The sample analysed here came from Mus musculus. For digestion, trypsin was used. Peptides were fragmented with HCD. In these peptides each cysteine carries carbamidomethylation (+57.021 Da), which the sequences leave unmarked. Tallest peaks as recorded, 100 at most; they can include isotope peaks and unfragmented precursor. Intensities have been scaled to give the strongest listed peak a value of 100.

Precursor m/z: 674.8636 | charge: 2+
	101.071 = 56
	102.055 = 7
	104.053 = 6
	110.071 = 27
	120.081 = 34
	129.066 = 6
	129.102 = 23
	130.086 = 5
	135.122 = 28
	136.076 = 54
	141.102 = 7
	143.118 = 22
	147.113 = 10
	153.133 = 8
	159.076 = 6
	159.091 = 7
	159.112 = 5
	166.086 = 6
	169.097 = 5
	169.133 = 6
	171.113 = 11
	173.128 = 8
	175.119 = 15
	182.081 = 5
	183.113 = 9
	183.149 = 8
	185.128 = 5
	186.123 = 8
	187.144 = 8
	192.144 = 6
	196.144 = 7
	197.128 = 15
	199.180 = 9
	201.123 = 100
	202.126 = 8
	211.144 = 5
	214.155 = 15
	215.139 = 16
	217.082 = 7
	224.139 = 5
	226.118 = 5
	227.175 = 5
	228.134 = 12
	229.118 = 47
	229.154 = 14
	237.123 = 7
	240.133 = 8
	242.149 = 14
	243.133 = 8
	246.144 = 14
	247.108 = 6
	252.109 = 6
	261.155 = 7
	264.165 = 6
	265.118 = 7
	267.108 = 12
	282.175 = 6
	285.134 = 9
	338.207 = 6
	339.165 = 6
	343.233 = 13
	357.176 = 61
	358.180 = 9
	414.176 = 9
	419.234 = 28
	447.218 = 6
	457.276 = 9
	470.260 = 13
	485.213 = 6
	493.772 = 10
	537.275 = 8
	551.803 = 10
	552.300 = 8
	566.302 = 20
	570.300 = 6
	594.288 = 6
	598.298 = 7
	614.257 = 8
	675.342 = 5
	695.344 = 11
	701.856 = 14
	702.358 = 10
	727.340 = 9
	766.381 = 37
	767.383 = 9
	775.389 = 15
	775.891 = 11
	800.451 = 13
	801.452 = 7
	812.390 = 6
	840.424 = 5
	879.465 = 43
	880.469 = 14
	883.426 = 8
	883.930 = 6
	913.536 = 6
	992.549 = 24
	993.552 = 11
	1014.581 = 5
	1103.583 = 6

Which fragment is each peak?
101.07 [imm(Q)] | 102.06 [imm(E)] | 110.07 [imm(H)] | 120.08 [imm(F)] | 135.12 [y1-H2O] | 153.13 [y1] | 201.12 [a2] | 202.13 [a2 isotope] | 229.12 [b2] | 264.17 [y2-H2O] | 282.18 [y2] | 339.17 [b3-H2O] | 357.18 [b3] | 358.18 [b3 isotope] | 414.18 [int EFH] | 419.23 [y3] | 470.26 [b4] | 485.21 [int AEFH] | 551.80 [y9-H2O^2] | 552.30 [y9-H2O^2 isotope] | 566.30 [y4] | 695.34 [y5] | 766.38 [y6] | 767.38 [y6 isotope] | 879.47 [y7] | 880.47 [y7 isotope] | 992.55 [y8] | 993.55 [y8 isotope] | 1103.58 [y9-NH3]

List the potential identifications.
DLQILAEFHEK[Label:13C(6)], probability 99%

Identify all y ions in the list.
y1, y2, y3, y4, y5, y6, y7 and y8.

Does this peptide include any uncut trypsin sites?
Missed cleavages: none.

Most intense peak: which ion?
At m/z 201.123 the ion is a2, which denotes the first 2 residues (DL), charge 1+, minus CO.